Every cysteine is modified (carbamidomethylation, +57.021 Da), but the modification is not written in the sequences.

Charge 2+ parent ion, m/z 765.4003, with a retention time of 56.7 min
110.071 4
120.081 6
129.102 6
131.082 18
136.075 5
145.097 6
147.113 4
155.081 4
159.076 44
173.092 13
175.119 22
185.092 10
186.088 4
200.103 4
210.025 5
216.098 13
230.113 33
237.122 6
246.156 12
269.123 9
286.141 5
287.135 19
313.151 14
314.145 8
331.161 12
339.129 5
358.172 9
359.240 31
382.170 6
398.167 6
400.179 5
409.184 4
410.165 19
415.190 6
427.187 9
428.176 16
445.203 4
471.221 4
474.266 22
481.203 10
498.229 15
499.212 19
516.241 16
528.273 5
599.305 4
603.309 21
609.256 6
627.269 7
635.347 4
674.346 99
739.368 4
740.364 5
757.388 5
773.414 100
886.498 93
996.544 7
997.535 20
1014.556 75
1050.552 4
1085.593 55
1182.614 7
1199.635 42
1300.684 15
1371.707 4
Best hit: SAATNAQLVAEDIAR
Est. probability: 0.99
PTMs: none | Theoretical neutral mass: 1528.7845 Da | Error: +1.0 ppm | Matched intensity: 86% | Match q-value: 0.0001 | Neutral mass: 1528.786 Da | Residues the ladder does not order: S1-A2
Assignments: 131.08: a2, 145.10: internal-AT-CO, 155.08: internal-AT-H2O, 159.08: b2, 173.09: internal-AT, 175.12: y1, 186.09: internal-NA, 200.10: internal-AQ, 216.10: internal-TN, 230.11: b3, 246.16: y2, 269.12: internal-ATN-H2O, 287.14: internal-ATN, 313.15: b4-H2O, 314.15: internal-NAQ, 331.16: b4, 358.17: internal-AATN, 359.24: y3, 415.19: internal-TNAQ, 428.18: b5-NH3, 445.20: b5, 474.27: y4, 498.23: b6-H2O, 499.21: b6-NH3, 516.24: b6, 603.31: y5, 627.27: b7-NH3, 674.35: y6, 739.37: b8-H2O, 757.39: b8, 773.41: y7, 886.50: y8, 996.54: y9-H2O, 997.54: y9-NH3, 1014.56: y9, 1085.59: y10, 1182.61: y11-NH3, 1199.64: y11, 1300.68: y12

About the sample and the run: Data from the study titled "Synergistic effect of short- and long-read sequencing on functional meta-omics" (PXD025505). The sample: organism: human gut metagenome; material: feces; clinical group: healthy; extract: protein fraction from sequential DNA/RNA/protein extraction, in-gel tryptic digest. The protein sample was treated with trypsin for digestion. Mass spectrometer used: Q Exactive HF.